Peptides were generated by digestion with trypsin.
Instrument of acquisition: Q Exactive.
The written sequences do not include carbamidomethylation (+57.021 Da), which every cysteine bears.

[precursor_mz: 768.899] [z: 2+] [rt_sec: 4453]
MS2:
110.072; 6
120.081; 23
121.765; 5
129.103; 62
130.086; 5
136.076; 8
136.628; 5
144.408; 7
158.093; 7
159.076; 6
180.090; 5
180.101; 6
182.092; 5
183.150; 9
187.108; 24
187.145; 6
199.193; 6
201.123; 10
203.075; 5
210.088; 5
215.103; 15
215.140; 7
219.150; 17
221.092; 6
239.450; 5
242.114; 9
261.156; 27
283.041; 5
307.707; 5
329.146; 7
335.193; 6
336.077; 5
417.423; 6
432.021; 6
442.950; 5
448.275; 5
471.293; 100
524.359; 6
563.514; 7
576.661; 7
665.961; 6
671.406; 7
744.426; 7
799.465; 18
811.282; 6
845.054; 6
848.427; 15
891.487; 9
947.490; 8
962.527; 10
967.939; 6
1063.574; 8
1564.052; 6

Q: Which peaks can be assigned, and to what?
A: [(261.156, "y2"), (471.293, "y4"), (671.406, "y6"), (799.465, "y8"), (962.527, "y9"), (1063.574, "y10"), (215.103, "b2"), (129.103, "y1-H2O"), (130.086, "y1-NH3"), (187.108, "a2"), (136.076, "immonium Y")]

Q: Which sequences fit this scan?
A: DVTGTTYGASIPLNK
Estimated probability: 99%

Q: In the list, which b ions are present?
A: b2.

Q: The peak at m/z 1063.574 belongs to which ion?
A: The m/z 1063.574 peak is y10, meaning the last 10 residues (TYGASIPLNK), charge 1+.